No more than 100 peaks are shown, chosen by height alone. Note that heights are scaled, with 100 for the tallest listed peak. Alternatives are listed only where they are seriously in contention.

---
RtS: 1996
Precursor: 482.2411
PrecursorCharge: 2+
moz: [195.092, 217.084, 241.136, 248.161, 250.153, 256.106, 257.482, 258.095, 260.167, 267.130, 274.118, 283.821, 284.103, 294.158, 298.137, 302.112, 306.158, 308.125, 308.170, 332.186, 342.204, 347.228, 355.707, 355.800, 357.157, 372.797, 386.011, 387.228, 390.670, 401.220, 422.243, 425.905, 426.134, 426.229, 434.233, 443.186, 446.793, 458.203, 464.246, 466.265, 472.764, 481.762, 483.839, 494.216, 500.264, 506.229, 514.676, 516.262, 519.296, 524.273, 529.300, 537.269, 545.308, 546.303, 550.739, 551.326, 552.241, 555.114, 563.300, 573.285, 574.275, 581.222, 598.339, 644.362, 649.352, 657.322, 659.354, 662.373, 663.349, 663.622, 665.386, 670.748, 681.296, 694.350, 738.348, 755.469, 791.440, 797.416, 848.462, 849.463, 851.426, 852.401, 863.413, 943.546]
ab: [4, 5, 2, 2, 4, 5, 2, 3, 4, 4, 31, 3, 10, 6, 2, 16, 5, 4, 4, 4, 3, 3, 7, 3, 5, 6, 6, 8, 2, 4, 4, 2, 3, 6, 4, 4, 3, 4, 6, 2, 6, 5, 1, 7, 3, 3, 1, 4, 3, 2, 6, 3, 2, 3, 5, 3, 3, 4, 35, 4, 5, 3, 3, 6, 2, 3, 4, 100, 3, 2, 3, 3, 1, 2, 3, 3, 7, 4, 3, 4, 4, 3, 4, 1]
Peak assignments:
mz,ion
217.08,internal TD
248.16,y2
274.12,a2
284.10,b2-H2O
302.11,b2
347.23,y3
563.30,y5
644.36,y6-H2O
662.37,y6
848.46,y7
Candidates, best first:
1) DWVTDVTK 0.99
Error: -3.4 ppm | Matched intensity: 44% | Bond coverage: 5 of 7 | Measured neutral mass: 962.468 Da | Order taken from the database: T4-D5, T7-K8

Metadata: Species of origin: Caulobacter vibrioides NA1000. Recorded for this sample: strain: NA1000; material: whole cells. The digestion used trypsin. Which instrument? timsTOF Pro.